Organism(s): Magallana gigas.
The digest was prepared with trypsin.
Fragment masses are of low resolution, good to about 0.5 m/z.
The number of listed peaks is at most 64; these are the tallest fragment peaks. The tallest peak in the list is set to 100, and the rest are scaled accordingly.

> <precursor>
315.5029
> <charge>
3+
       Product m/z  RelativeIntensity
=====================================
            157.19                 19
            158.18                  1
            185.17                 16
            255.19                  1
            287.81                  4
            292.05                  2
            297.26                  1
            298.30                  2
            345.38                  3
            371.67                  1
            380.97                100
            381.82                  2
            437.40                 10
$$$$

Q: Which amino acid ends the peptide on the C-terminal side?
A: Arginine, symbol R.

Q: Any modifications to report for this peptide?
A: The answer is no.

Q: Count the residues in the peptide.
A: It has 8 residues.

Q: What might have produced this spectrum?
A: ALADYVHR - 0.99

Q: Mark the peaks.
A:
* 157.19 = a2 or y1-H2O
* 185.17 = b2
* 287.81 = y4++
* 292.05 = y7+++
* 345.38 = y5++
* 380.97 = y6++
* 437.40 = y7++

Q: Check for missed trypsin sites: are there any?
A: No missed sites.

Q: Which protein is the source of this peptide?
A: Alpha-galactosidase (CGI_10028541, K1Q336), residues 123 to 130; it is shared, with other genes numbering 5.

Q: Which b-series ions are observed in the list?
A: b2.

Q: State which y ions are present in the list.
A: y4, y5, y6 and y7.